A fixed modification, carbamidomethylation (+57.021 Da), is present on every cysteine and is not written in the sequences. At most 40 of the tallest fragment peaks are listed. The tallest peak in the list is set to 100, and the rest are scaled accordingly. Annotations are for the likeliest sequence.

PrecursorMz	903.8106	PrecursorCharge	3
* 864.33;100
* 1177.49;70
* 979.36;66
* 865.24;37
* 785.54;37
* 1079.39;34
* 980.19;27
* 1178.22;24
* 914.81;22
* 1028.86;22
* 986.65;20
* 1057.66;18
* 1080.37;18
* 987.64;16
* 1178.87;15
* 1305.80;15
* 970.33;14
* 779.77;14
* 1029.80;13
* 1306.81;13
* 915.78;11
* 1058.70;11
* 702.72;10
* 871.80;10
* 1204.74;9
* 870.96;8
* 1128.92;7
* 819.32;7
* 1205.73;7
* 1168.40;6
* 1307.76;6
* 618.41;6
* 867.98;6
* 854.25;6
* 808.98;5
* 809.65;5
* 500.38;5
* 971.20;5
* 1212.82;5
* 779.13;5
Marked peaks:
864.33 → y16 2+
914.81 → y17 2+ +T
979.36 → y18 2+ +E
1028.86 → y19 2+ +V
1079.39 → y20 2+ +T
1128.92 → y21 2+ +V
785.54 → y22 3+ +P
1212.82 → y23 2+ +A
1305.80 → y25 2+ +SV
870.96 → y25 3+
702.72 → y13 2+ or b14 2+
1177.49 → b12 or y22 2+
Plausible peptides: {"VSVAPVTVETPPEPGATAFRLDTAQR": "confident"}
Precursor mass error: -1.2 ppm
Matched intensity: 54%
Bonds covered: 9 of 25
From protein: Docking protein 1 (DOK1, Q99704)
Location: 71-96
Precursor neutral mass: 2708.410 Da
Peptide ends: one end was not made by the enzyme

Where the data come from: The biological material was derived from Homo sapiens. Sample conditions: strain: HEK293 SHP2 knockout; material: cells; genotype: SHP2 C459S/D425A substrate-trapping mutant; treatment: EGF. Enzyme: trypsin. Setup: LTQ Orbitrap Velos, CID. The fragment scans are low resolution (about ±0.5 m/z).